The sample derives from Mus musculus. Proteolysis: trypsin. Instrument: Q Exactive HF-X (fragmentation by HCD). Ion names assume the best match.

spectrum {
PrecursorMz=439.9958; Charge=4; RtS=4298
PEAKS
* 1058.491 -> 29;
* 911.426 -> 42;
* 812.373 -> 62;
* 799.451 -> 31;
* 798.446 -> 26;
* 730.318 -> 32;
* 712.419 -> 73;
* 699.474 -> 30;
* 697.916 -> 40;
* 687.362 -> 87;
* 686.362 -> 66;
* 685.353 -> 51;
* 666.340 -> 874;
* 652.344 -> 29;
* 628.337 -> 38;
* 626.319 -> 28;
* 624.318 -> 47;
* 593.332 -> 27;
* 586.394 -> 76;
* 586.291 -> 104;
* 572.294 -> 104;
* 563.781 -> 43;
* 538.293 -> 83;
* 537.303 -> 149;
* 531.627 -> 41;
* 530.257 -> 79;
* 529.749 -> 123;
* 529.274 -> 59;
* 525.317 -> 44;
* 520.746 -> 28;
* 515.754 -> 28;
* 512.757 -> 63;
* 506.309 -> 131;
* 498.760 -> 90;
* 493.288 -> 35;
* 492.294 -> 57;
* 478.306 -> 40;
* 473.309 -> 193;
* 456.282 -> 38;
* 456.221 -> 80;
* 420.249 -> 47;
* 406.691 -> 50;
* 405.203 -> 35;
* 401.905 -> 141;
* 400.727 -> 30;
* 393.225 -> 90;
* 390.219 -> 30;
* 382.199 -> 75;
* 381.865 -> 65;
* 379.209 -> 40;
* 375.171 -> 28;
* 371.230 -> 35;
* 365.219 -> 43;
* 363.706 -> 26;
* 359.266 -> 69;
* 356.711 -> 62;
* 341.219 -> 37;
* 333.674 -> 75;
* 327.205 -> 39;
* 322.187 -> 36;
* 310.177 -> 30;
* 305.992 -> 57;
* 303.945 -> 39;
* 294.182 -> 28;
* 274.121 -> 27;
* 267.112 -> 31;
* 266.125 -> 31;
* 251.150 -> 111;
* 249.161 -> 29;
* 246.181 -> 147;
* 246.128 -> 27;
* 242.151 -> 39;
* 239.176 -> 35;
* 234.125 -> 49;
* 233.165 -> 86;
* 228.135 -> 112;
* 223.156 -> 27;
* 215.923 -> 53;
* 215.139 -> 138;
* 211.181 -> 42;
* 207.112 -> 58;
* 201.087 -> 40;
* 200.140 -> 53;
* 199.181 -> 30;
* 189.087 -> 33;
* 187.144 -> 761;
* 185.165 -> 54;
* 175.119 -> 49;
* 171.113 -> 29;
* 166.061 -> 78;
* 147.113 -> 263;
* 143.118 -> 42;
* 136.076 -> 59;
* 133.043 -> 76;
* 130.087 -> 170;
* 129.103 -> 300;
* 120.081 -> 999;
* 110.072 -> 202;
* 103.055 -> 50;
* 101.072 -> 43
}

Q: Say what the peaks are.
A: 147.113 -> y1 +K | 246.181 -> y2 +V | 359.266 -> y3 +L | 473.309 -> y4 +N | 586.394 -> y5 +L | 699.474 -> y6 +I | 537.303 -> y14 3+ | 730.318 -> b6 | 1058.491 -> b9 +KAE | 529.749 -> b9 2+ | 586.291 -> b10 2+ +I | 129.103 -> y1-H2O | 130.087 -> y1-NH3 | 456.282 -> y4-NH3 | 456.221 -> b8-H2O 2+ | 520.746 -> b9-H2O 2+ | 207.112 -> a2 | 327.205 -> internal NLV | 341.219 -> internal ILN | 101.072 -> imm(Q) | 110.072 -> imm(H) | 120.081 -> imm(F)

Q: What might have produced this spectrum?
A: FSEHQTKAEILNLVK - firm, 99%